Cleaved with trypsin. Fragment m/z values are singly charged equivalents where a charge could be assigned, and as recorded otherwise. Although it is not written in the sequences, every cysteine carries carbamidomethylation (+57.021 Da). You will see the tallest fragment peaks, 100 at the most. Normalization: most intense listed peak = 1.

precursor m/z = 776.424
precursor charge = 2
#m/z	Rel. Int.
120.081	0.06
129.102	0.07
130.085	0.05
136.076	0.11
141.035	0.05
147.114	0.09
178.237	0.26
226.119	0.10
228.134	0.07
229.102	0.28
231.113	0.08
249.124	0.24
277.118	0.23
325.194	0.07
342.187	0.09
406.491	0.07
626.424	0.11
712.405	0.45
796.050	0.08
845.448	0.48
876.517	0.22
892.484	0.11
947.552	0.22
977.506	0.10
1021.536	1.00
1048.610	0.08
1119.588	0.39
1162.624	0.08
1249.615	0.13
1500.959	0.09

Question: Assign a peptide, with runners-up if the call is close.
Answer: EFINTASYPALVVK
Confidence: 99%

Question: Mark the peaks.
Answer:
y1+ +K 147.114
y6+ 626.424
y8+ +SY 876.517
y9+ +A 947.552
y10+ +T 1048.610
y11+ +N 1162.624
b2+ +EF 277.118
y1-H2O+ 129.102
y1-NH3+ 130.085
a2+ 249.124
Imm-F 120.081
Imm-Y 136.076

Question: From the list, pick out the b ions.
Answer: b2.

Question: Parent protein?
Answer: Trifunctional purine biosynthetic protein adenosine-3 (LOC113499068, A0A7E5W3W1, Trichoplusia ni), residues 136 to 149.